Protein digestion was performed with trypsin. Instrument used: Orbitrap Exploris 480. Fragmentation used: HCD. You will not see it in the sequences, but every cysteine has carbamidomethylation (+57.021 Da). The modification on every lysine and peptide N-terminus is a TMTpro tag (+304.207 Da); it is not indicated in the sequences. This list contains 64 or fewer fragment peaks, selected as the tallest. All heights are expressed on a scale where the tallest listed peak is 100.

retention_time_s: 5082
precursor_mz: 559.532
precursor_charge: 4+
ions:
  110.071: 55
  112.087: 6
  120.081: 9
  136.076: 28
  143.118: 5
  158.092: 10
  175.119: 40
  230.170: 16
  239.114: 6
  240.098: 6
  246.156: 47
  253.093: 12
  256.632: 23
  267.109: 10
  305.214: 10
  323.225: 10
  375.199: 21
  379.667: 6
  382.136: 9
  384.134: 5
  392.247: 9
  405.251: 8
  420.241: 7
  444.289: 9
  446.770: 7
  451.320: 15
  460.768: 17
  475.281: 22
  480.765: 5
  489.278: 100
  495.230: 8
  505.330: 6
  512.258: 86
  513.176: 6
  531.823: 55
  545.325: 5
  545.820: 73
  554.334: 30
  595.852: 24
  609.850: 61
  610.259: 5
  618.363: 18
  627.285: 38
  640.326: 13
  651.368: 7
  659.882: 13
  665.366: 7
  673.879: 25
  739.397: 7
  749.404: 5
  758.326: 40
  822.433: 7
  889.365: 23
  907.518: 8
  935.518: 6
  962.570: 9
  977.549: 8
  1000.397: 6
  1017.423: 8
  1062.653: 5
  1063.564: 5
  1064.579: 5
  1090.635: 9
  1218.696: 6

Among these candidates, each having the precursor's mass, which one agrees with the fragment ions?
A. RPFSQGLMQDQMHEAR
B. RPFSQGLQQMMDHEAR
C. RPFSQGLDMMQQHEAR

It's B: RPFSQGLQQMMDHEAR.

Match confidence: confident
Ions assigned: 175.119 y1; 246.156 y2; 375.199 y3; 512.258 y4; 256.632 y4^2+; 627.285 y5; 758.326 y6; 379.667 y6^2+; 889.365 y7; 1017.423 y8; 460.768 b5^2+; 977.549 b6; 489.278 b6^2+; 1090.635 b7; 545.820 b7^2+; 1218.696 b8; 609.850 b8^2+; 673.879 b9^2+; 739.397 b10^2+; 158.092 y1-NH3; 495.230 y4-NH3; 610.259 y5-NH3; 1000.397 y8-NH3; 480.765 b6-NH3^2+; 665.366 b9-NH3^2+; 239.114 internal-HE-CO; 253.093 internal-DH; 267.109 internal-HE; 382.136 internal-DHE; 384.134 internal-MDH; 513.176 internal-MDHE; 110.071 immonium H; 112.087 immonium R-NH3; 120.081 immonium F; 305.214 cleaved tag